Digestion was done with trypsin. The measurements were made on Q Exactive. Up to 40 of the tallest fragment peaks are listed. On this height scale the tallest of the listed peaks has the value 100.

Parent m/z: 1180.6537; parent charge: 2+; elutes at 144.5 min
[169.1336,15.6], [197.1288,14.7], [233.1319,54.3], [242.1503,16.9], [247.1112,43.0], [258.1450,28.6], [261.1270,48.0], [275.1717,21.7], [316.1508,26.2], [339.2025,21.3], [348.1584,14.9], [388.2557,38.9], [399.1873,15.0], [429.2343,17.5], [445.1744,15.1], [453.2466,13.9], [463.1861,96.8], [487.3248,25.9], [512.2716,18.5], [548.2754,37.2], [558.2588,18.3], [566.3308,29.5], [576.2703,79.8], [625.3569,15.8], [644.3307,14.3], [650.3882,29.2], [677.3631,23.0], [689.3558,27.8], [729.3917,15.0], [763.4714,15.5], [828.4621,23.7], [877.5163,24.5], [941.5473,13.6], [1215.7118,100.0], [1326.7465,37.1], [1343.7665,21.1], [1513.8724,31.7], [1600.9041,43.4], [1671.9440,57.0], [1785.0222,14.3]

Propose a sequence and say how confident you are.
M(+15.99)ISDLIASGIQPLQNLYVIQK
Est. probability: 0.99

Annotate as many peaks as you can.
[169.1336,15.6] none, [197.1288,14.7] b(2)-CH4SO, [233.1319,54.3] a(2), [242.1503,16.9] int IQ, [247.1112,43.0] none, [258.1450,28.6] y(2)-NH3, [261.1270,48.0] b(2), [275.1717,21.7] y(2), [316.1508,26.2] int ISD, [339.2025,21.3] int IQP, [348.1584,14.9] b(3), [388.2557,38.9] y(3), [399.1873,15.0] b(4)-CH4SO, [429.2343,17.5] int ISDL, [445.1744,15.1] b(4)-H2O, [453.2466,13.9] int PLQN, [463.1861,96.8] b(4), [487.3248,25.9] y(4), [512.2716,18.5] b(5)-CH4SO, [548.2754,37.2] a(5), [558.2588,18.3] b(5)-H2O, [566.3308,29.5] int PLQNL, [576.2703,79.8] b(5), [625.3569,15.8] b(6)-CH4SO, [644.3307,14.3] none, [650.3882,29.2] y(5), [677.3631,23.0] none, [689.3558,27.8] b(6), [729.3917,15.0] int PLQNLY, [763.4714,15.5] y(6), [828.4621,23.7] none, [877.5163,24.5] y(7), [941.5473,13.6] none, [1215.7118,100.0] y(10), [1326.7465,37.1] y(11)-NH3, [1343.7665,21.1] y(11), [1513.8724,31.7] y(13), [1600.9041,43.4] y(14), [1671.9440,57.0] y(15), [1785.0222,14.3] y(16)

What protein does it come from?
Maleylacetoacetate isomerase (gstz1, A0A8P4G375), residues 102 to 122.

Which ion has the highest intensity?
Ion: y(10). m/z: 1215.7118. Corresponds to the last 10 residues (PLQNLYVIQK), charge 1+.

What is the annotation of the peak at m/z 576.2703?
The signal at m/z 576.2703 is annotated b(5): the first 5 residues (MISDL), charge 1+.